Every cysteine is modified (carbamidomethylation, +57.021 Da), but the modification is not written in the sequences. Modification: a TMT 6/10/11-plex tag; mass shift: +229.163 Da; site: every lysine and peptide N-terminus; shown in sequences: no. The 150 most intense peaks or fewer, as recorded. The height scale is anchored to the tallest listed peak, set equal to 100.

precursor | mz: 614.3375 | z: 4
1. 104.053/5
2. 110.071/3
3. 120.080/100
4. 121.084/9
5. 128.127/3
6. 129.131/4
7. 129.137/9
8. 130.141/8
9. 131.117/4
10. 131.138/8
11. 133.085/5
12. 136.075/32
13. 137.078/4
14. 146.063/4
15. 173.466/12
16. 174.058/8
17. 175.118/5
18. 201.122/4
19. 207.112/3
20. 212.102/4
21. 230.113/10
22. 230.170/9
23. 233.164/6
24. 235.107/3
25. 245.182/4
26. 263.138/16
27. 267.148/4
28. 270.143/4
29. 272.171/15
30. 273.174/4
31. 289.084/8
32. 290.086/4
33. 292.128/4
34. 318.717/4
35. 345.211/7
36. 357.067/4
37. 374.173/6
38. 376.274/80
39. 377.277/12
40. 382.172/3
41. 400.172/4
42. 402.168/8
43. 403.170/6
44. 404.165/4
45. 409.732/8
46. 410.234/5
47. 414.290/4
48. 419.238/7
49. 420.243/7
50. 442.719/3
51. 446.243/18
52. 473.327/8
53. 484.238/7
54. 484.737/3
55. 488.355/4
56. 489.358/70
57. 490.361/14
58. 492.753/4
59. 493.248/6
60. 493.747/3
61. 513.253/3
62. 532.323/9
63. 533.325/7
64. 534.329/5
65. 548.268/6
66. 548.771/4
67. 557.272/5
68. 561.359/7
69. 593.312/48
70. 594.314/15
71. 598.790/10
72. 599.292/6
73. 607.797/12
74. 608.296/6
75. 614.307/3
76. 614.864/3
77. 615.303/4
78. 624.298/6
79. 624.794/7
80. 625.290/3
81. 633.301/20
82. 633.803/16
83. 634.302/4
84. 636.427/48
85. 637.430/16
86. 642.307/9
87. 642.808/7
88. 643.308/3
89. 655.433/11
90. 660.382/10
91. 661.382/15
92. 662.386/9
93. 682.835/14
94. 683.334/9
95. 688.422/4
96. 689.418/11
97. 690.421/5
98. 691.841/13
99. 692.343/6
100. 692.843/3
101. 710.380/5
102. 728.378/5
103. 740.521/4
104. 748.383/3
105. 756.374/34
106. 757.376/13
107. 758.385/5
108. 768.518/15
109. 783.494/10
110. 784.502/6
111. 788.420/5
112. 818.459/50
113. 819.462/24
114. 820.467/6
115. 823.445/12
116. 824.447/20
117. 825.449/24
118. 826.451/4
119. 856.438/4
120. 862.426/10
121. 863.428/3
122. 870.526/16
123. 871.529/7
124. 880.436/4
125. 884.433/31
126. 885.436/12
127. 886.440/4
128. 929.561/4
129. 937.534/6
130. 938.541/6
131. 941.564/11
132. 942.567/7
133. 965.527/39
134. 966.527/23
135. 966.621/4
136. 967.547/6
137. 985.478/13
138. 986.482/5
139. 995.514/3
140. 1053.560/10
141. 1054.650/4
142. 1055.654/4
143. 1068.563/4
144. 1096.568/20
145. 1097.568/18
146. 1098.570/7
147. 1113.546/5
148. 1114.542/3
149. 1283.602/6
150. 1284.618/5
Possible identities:
#1 TDFYQTQTSVIASFFLK (prob. 99%)
PTMs: only the fixed ones
Calculated monoisotopic mass: 2453.3248 Da
Share of listed intensity explained: 48%
Cleavages seen: 13 of 16
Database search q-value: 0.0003
Order not shown by the fragments: T1-D2, T8-V10
Annotation: 120.080: imm. F, 121.084: imm. F M+1, 128.127: tag reporter, 129.131: tag reporter, 129.137: tag reporter, 130.141: tag reporter, 131.138: tag reporter, 136.075: imm. Y, 137.078: imm. Y M+1, 207.112: internal SF-CO, 212.102: internal QT-H2O, 230.113: internal QT, 230.170: tag ion, 235.107: internal SF, 245.182: y2++, 292.128: internal YQ, 318.717: y3++, 376.274: y1+, 377.277: y1+ M+1, 382.172: internal SFF, 446.243: b2+, 489.358: y2+, 490.361: y2+ M+1, 593.312: b3+, 594.314: b3+ M+1, 636.427: y3+, 637.430: y3+ M+1, 728.378: a4+, 756.374: b4+, 757.376: b4+ M+1, 758.385: b4+ M+2, 783.494: y4+, 784.502: y4+ M+1, 856.438: a5+, 870.526: y5+, 871.529: y5+ M+1, 884.433: b5+, 885.436: b5+ M+1, 886.440: b5+ M+2, 941.564: y6+, 942.567: y6+ M+1, 985.478: b6+, 986.482: b6+ M+1, 1053.560: y16-H2O++, 1054.650: y7+, 1055.654: y7+ M+1, 1113.546: b7+, 1114.542: b7+ M+1, 1283.602: b9-H2O+

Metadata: Sample origin: Thermochaetoides thermophila. Experimental condition: strain: CGMCC 3.17990; material: mycelium; medium: CCM medium; time: 3 days growth; temperature: 30, 50 and 55 °C mixed in one TMT set; fraction: 12. The peptides come from proteins digested with trypsin. Spectra from Q Exactive Plus, fragmentation method HCD.